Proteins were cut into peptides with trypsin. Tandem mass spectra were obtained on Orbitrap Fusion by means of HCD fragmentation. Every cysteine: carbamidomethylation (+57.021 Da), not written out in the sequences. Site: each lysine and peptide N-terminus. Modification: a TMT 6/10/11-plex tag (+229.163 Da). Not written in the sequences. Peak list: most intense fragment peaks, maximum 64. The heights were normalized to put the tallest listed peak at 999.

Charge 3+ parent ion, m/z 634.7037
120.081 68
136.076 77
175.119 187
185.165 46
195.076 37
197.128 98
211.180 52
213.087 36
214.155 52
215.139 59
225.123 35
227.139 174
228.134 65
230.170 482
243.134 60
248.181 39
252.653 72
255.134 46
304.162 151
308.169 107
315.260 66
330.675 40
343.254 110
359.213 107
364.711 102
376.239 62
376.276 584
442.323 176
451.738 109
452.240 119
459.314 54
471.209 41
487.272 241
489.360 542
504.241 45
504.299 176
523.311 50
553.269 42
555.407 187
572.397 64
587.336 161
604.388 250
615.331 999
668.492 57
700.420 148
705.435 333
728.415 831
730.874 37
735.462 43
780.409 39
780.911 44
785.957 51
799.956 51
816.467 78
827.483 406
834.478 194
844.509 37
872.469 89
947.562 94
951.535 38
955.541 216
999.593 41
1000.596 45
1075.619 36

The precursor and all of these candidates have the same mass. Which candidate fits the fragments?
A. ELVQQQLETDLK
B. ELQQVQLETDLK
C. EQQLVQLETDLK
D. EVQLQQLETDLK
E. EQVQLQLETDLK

Final answer: C, EQQLVQLETDLK.

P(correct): 99%
Peaks accounted for:
- y1+, 376.276
- y2+, 489.360
- y3+, 604.388
- y4+, 705.435
- y5+, 834.478
- y6+, 947.562
- y7+, 1075.619
- b1+, 359.213
- b2+, 487.272
- b3+, 615.331
- b4+, 728.415
- b5+, 827.483
- b6+, 955.541
- y5-H2O+, 816.467
- a3+, 587.336
- a4+, 700.420
- int LE-CO, 215.139
- int LE-H2O, 225.123
- int VQ, 228.134
- int LE, 243.134
- whole tag, 230.170